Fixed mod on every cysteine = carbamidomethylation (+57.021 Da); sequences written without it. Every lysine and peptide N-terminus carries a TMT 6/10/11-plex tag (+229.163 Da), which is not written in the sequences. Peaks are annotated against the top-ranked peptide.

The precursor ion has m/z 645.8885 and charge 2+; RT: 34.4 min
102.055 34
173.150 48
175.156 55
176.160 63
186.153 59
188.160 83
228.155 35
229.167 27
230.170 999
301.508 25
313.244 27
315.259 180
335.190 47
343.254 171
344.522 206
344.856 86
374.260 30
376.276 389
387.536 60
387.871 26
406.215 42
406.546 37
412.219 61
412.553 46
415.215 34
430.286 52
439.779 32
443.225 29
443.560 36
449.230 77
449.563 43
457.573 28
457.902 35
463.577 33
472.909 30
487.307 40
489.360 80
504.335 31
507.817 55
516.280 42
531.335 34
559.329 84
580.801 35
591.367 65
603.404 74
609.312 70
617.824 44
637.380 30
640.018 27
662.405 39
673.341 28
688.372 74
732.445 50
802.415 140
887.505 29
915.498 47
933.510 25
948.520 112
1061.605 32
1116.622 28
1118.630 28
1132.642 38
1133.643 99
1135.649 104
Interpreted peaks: y1+ at 376.276 | y2+ at 489.360 | y3+ at 603.404 | y4+ at 732.445 | y6+ at 948.520 | b1+ at 343.254 | b2+ at 430.286 | b3+ at 559.329 | b4+ at 688.372 | b5+ at 802.415 | b6+ at 915.498 | a1+ at 315.259 | a3+ at 531.335 | a6+ at 887.505 | precursor-NH3++ at 637.380 | E immonium at 102.055 | intact tag at 230.170
Peptide candidates:
1. ISEENIK - tentative
2. LSEENIK - tentative
Mass alone cannot separate the I and L versions.

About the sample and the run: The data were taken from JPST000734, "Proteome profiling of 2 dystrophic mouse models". Biological source: Mus musculus. Experimental condition: strain: C57BL/6 background; material: tibialis anterior muscle; health: mixed: healthy and Duchenne muscular dystrophy models; time: 16 weeks of age; multiplexed genotypes: wild type, mdx, mdx52 (3 mice each); fraction: IEF fraction 53. Digestion protease: trypsin. For these measurements the instrument was Q Exactive and fragmentation was done by HCD.